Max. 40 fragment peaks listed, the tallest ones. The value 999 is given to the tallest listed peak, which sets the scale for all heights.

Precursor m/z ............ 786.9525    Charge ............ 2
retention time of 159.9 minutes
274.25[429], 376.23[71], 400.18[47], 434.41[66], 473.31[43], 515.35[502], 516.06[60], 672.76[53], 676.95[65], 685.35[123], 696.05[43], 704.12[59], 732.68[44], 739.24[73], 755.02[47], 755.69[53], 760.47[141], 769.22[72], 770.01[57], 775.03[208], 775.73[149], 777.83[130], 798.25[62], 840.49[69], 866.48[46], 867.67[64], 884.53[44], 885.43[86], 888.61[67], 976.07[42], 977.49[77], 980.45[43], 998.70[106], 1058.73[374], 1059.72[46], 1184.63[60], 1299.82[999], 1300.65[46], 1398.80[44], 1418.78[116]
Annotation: y2+ (274.25), y6+ (775.73), y7+ (888.61), y9+ (1058.73), b2+ (400.18), b3+ (515.35), b5+ (685.35), b7+ (885.43), b8+ (998.70), b9+ (1184.63), b10+ (1299.82), b11+ (1398.80), b7-H2O+ (867.67), parent-H2O++ (777.83), y9+ M+1 (1059.72), b10+ M+1 (1300.65)
Interpretation: [+229.1629]-GLDGLLSIWDVR [0.99]
Chemical formula: C69[13C]4H118N17[15N]O20
Calculated mass: 1571.8874 Da
Precursor error: +1.9 ppm
Intensity explained: 66%
Bonds covered: 9 of 11
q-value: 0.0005
Protein match: U3 small nucleolar RNA-associated protein 7 (PAPYR_2319, A0ABQ8USG7)
Protein positions: 295-306
Species: Paratrimastix pyriformis
Observed mass: 1571.890 Da
Specificity: one end was not made by the enzyme

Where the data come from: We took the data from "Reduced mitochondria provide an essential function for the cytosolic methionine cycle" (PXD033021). The analysed material came from Paratrimastix pyriformis. Conditions of this sample: material: cells; tmt channels: differential centrifugation subcellular fractions (LOPIT). Protease: trypsin. Instrument and fragmentation method: Orbitrap Fusion, CID. Low-resolution MS/MS; allow 0.5 m/z on fragment masses.